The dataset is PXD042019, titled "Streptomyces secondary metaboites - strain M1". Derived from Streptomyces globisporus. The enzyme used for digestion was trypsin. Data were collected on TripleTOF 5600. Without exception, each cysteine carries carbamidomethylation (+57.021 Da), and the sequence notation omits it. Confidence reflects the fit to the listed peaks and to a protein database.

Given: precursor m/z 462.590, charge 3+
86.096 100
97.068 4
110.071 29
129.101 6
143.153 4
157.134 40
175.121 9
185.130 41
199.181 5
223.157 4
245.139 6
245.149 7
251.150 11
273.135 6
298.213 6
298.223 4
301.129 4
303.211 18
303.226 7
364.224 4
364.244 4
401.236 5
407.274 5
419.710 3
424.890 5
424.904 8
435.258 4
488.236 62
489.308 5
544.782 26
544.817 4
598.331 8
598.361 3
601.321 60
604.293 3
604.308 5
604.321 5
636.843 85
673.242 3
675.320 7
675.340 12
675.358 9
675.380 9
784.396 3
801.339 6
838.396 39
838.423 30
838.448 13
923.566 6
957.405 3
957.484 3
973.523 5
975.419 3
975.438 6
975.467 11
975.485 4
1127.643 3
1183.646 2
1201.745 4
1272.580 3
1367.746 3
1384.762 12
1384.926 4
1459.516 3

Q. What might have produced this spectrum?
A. IALLHYADGEKR, probability 0.99

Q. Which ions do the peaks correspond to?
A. immonium L/I 86.096 | immonium H 110.071 | a2 157.134 | y1 175.121 | b2 185.130 | internal LH-CO 223.157 | y4++ 245.139 | internal LH 251.150 | internal HY-CO 273.135 | b3 298.213 | internal HY 301.129 | y2 303.211 | y7++ 419.710 | y8++ 488.236 | y9++ 544.782 | y10++ 601.321 | y5 604.308 | y11++ 636.843 | y6 675.340 | y7 838.396 | y8 975.467

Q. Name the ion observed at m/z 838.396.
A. m/z: 838.396 | Ion: y7 | Description: the last 7 residues (YADGEKR), charge 1+